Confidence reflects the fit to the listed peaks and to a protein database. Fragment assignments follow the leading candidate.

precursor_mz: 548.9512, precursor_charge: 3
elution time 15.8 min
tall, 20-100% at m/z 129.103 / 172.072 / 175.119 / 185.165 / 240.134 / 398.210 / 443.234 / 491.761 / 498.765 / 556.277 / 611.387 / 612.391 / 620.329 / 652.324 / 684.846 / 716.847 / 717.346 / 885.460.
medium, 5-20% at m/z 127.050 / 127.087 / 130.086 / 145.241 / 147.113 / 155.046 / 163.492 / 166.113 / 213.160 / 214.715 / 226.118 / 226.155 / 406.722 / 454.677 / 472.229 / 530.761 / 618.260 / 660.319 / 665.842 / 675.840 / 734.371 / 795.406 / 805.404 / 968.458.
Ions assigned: a2+ = 185.165, y12-CH4SO++ = 684.846, y1+ = 175.119, y9-CH4SO++ = 498.765, y11-CH4SO++ = 620.329, y3-NH3+ = 443.234, y12++ M+1 = 717.346, y12++ = 716.847, y11++ = 652.324, y7-NH3++ = 398.210, y7-NH3+ = 795.406, y9++ = 530.761, b2+ = 213.160, y7++ = 406.722, y2++ = 166.113
Suggested sequence: IVEKDTM[+15.9949]PPTGERR 0.90
Modifications: oxidation on M7
Chemical formula: C68H117N21O24S
Precursor mass error: +1.0 ppm
Share of listed intensity explained: 41%
Cleavages seen: 6 of 13
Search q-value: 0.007
Neutral mass: 1643.832 Da
Residues whose order the peaks leave open: I1-V2, K4-D5, T6-M7, P8-E12

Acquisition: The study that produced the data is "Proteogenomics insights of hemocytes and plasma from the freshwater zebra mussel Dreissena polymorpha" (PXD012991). Organism(s): Dreissena polymorpha. Digest: trypsin. Data were collected on Q Exactive.